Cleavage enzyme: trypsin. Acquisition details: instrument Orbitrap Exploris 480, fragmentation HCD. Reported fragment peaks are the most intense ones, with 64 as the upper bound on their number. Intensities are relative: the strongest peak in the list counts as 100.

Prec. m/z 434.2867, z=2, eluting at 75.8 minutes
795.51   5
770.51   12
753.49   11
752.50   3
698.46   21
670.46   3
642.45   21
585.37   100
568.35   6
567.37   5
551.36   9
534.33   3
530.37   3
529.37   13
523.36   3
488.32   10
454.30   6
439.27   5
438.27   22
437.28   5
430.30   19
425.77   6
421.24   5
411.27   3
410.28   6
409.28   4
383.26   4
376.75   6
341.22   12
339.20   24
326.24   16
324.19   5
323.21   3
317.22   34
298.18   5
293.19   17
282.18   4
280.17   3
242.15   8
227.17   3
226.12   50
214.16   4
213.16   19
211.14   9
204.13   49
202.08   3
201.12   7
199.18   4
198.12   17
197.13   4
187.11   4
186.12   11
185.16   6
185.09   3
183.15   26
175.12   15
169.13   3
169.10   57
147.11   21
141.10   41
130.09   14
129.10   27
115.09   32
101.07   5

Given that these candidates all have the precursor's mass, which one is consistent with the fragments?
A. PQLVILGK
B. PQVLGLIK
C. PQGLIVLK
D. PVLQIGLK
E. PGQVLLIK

A: PQLVILGK.

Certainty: high
Fragment ions: [(226.12, "b2"), (204.13, "y2"), (317.22, "y3"), (129.10, "y1-H2O"), (339.20, "b3"), (438.27, "b4"), (642.45, "y6"), (147.11, "y1"), (430.30, "y4"), (198.12, "a2"), (326.24, "int LVI"), (130.09, "y1-NH3"), (529.37, "y5"), (341.22, "int QLV"), (770.51, "y7"), (186.12, "y2-H2O"), (753.49, "y7-NH3"), (551.36, "b5"), (410.28, "a4"), (425.77, "precursor-NH3++"), (454.30, "int QLVI"), (101.07, "imm Q"), (421.24, "b4-NH3"), (187.11, "y2-NH3"), (383.26, "int VILG"), (523.36, "a5"), (534.33, "b5-NH3")]